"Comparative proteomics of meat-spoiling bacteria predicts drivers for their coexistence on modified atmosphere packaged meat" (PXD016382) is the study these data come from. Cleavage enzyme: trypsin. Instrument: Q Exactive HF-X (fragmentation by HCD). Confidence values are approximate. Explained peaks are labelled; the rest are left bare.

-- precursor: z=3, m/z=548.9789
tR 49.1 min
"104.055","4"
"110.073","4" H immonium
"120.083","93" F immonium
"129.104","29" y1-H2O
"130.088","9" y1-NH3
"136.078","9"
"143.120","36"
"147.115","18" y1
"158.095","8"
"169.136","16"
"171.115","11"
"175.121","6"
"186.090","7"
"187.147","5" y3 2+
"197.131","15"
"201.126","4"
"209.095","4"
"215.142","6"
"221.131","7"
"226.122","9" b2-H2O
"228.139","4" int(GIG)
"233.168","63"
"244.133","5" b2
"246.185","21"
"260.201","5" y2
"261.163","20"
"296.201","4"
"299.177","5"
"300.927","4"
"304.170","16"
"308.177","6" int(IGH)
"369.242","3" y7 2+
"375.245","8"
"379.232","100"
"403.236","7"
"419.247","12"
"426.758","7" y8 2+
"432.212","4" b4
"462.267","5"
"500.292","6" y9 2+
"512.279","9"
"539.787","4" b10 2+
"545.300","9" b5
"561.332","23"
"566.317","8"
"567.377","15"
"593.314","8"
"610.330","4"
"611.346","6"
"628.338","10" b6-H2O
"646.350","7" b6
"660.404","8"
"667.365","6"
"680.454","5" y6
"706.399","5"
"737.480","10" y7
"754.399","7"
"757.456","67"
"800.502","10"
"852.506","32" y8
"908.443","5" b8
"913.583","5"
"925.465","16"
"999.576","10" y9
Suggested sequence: DKSTLTFN[+0.9840]GIGHIIK (99%)
Formula: C74H121N19O23
Monoisotopic mass: 1643.8883 Da
Precursor error: +16.2 ppm
Matched intensity: 33%
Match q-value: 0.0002
Neutral mass: 1643.915 Da
Order not shown by the fragments: D1-K2, S3-T4, G11-H12